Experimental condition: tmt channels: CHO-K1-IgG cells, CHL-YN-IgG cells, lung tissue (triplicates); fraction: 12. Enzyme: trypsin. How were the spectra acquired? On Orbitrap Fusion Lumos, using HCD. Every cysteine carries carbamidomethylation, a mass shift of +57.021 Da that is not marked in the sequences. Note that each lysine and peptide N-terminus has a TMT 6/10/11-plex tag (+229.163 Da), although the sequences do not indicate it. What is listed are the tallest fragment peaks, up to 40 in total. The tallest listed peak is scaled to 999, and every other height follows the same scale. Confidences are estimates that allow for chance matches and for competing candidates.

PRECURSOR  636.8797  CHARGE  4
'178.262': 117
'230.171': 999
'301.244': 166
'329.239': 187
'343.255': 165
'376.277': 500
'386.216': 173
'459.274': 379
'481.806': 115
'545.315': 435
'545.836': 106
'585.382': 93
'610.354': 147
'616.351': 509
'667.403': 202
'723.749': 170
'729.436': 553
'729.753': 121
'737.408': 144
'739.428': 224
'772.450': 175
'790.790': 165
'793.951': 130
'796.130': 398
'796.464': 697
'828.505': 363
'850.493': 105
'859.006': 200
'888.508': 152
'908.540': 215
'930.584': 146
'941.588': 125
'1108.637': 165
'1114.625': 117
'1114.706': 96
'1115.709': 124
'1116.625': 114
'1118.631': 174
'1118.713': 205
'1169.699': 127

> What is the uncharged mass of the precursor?
First m/z − 1.00728, then × 4: 2543.490 Da.

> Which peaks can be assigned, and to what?
  230.171 intact tag
  301.244 a1+
  329.239 b1+
  376.277 y1+
  459.274 y8+++
  481.806 y5++
  545.315 b3+
  545.836 y6++
  610.354 y7++
  616.351 b4+
  667.403 y14+++
  723.749 b16+++
  729.436 b5+
  737.408 y9-NH3++
  739.428 y16+++
  793.951 y10-NH3++
  828.505 b6+
  850.493 y11-NH3++
  859.006 y11++
  908.540 y12++
  941.588 b7+
  1108.637 y16++
  1169.699 b9+

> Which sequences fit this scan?
VTDAIVLLDREQGGKDK
Confidence: 99%
Other candidates: none close

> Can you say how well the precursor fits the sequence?
Theory gives m/z 636.8796; the error is then +0.2 ppm.

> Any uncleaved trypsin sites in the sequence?
Number missed: 2, directly after R10 and K15.